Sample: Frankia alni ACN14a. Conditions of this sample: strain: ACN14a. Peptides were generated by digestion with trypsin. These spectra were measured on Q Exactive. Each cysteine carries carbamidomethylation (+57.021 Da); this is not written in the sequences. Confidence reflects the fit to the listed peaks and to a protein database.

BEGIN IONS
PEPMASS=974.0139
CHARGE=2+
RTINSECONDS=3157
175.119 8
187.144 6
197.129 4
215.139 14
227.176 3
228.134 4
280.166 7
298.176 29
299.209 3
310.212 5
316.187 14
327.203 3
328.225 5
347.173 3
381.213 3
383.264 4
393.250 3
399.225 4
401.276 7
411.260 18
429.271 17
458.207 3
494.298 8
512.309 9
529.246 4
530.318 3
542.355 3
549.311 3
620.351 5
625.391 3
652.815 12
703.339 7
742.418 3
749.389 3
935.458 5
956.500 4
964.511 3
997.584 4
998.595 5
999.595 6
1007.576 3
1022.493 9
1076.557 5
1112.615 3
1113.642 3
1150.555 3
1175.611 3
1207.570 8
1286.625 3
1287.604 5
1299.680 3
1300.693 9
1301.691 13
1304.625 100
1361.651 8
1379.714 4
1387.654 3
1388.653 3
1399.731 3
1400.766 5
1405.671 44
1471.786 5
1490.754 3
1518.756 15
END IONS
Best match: ITTLITPGQSGEEAFLNR
Posterior probability: 99%
Modified residues: none
Chemical formula: C85H139N23O29
Precursor mass error: +1.2 ppm
Intensity explained: 70%
Bond coverage: 13 of 17
Protein match: AAA family Cell division control ATPase (Partial match) (FRAAL5516, Q0REG1)
Labelled peaks:
  175.119 y1
  187.144 a2
  197.129 b2-H2O
  215.139 b2
  227.176 int LI
  228.134 int LN
  298.176 b3-H2O
  310.212 int TLI-H2O
  316.187 b3
  328.225 int TLI
  401.276 a4
  411.260 b4-H2O
  429.271 b4
  542.355 b5
  549.311 y4
  620.351 y5
  625.391 b6-H2O
  652.815 y12++
  703.339 y13++
  749.389 y6
  935.458 y8
  1022.493 y9
  1150.555 y10
  1207.570 y11
  1287.604 y12-NH3
  1304.625 y12
  1387.654 y13-H2O
  1388.653 y13-NH3
  1405.671 y13
  1518.756 y14